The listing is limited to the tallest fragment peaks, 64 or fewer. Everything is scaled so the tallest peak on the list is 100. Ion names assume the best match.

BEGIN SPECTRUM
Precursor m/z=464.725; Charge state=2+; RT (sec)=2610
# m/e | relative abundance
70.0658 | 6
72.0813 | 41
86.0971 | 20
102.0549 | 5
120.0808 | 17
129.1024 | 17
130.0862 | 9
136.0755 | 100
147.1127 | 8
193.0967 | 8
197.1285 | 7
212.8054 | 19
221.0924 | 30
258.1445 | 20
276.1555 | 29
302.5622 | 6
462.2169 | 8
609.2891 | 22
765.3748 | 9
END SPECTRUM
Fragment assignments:
147.1127 y1 +K
276.1555 y2 +E
462.2169 y4 +AD
609.2891 y5 +F
765.3748 y7 +GV
221.0924 b2 +YG
129.1024 y1-H2O
130.0862 y1-NH3
258.1445 y2-H2O
193.0967 a2
72.0813 imm(V)
102.0549 imm(E)
120.0808 imm(F)
136.0755 imm(Y)
Rank 1: YGVFADEK (very strong)
Modifications: none | Calculated mass: 927.4338 Da | Matched intensity: 85% | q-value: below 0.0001 | Residues the ladder does not order: A5-D6

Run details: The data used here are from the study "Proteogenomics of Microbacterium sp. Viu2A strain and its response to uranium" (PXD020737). Derived from Microbacterium sp. Experimental condition: strain: Viu2A. Peptides were generated by digestion with trypsin. MS used: Q Exactive HF.